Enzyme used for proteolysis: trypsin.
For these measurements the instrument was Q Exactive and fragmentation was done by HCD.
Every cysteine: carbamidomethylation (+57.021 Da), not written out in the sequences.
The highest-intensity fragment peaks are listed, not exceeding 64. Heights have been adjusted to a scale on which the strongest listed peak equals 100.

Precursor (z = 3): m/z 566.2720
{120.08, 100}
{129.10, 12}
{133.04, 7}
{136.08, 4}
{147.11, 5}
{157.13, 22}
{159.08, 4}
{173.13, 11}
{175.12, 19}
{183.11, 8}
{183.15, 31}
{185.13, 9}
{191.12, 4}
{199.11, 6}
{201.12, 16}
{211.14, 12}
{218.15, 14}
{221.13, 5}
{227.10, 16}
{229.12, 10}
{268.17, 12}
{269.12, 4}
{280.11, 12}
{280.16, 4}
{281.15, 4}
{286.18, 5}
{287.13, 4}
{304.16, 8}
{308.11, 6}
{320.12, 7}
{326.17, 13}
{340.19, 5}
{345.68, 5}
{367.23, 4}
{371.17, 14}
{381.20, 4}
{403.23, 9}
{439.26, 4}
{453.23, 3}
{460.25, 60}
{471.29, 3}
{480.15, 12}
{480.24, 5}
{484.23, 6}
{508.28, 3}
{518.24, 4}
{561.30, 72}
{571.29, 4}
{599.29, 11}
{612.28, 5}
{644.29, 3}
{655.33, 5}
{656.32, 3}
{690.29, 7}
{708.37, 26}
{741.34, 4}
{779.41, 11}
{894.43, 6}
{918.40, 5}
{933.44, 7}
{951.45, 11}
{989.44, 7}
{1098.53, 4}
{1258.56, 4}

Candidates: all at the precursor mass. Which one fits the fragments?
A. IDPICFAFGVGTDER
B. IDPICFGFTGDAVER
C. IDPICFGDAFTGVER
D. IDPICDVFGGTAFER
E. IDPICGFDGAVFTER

Result: C, IDPICFGDAFTGVER.

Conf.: 99%
Peak labels: 120.08 [Imm-F], 133.04 [Imm-C(cam)], 159.08 [int(TG)], 175.12 [y1], 183.15 [int(PI-CO)], 201.12 [a2], 211.14 [int(PI)], 229.12 [b2], 280.11 [int(CF-CO)], 281.15 [y5++], 287.13 [y2-NH3], 304.16 [y2], 308.11 [int(CF)], 320.12 [int(FGD)], 326.17 [b3], 345.68 [y6-H2O++], 371.17 [int(PIC)], 381.20 [y7-H2O++], 403.23 [y3], 439.26 [b4], 460.25 [y4], 480.15 [int(CFGD)], 518.24 [int(PICF)], 561.30 [y5], 599.29 [b5], 690.29 [int(PICFGD)], 708.37 [y6], 779.41 [y7], 894.43 [y8], 918.40 [b8], 933.44 [y9-H2O], 951.45 [y9], 989.44 [b9], 1098.53 [y10], 1258.56 [y11]